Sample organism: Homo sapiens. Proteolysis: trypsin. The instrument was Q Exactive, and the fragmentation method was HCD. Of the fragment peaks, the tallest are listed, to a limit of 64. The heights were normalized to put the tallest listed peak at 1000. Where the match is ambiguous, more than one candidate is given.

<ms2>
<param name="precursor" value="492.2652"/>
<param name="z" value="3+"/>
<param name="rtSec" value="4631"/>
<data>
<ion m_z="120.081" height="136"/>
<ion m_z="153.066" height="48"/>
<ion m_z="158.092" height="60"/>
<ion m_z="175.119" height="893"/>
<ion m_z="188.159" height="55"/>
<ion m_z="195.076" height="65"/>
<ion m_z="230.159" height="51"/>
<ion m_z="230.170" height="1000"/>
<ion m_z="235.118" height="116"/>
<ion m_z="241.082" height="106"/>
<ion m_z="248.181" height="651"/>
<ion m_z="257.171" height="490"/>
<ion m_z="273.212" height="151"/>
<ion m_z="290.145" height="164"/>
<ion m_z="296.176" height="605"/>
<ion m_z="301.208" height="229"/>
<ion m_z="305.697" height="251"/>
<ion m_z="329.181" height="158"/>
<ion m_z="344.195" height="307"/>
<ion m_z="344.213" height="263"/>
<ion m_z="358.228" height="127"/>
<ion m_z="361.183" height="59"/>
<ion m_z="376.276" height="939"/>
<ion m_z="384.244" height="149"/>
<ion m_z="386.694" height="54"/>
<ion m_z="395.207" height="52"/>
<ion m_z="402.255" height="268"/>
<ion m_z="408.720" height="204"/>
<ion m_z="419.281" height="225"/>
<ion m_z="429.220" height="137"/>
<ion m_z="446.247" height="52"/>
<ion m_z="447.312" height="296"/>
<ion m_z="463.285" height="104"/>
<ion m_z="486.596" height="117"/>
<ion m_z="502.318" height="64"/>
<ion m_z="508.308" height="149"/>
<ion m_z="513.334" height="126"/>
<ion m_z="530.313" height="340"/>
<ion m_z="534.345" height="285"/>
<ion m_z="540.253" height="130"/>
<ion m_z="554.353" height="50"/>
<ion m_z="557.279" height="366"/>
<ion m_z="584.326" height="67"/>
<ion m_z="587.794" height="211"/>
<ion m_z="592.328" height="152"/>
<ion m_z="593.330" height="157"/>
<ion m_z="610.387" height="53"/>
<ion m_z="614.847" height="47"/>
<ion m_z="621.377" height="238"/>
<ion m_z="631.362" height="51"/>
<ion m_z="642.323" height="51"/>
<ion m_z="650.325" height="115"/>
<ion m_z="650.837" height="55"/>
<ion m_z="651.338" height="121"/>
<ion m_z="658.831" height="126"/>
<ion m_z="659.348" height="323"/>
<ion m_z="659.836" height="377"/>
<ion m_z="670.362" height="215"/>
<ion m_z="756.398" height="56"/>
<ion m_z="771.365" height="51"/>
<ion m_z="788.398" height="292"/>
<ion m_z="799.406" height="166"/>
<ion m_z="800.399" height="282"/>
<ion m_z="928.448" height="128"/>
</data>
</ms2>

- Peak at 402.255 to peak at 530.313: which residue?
  Subtraction gives 128.058, which matches the residue mass of glutamine (Q) (128.059).

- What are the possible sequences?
  (+229.16)-ATQEELQRDR
How sure: 0.99

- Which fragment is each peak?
  - y1-NH3, 158.09
- y1, 175.12
- tag ion, 230.17
- a1, 273.21
- y2, 290.15
- b1, 301.21
- y5^2, 344.20
- b2-H2O, 384.24
- b2, 402.26
- y6^2, 408.72
- y3-NH3, 429.22
- y3, 446.25
- a3, 502.32
- b3, 530.31
- y4-NH3, 557.28
- b8-H2O^2, 584.33
- y9^2, 587.79
- b8^2, 593.33
- a4, 631.36
- b4-NH3, 642.32
- b9^2, 650.84
- b4, 659.35
- y5-NH3, 670.36
- b5-NH3, 771.37
- b5, 788.40
- y6-NH3, 799.41
- y7-NH3, 928.45

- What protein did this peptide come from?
  Epidermal growth factor receptor kinase substrate 8-like protein 1 (EPS8L1, Q8TE68), residues 172 to 181.

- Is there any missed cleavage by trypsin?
  1 found, after R8.

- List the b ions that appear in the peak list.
  b1, b2, b3, b4, b5, b8 and b9.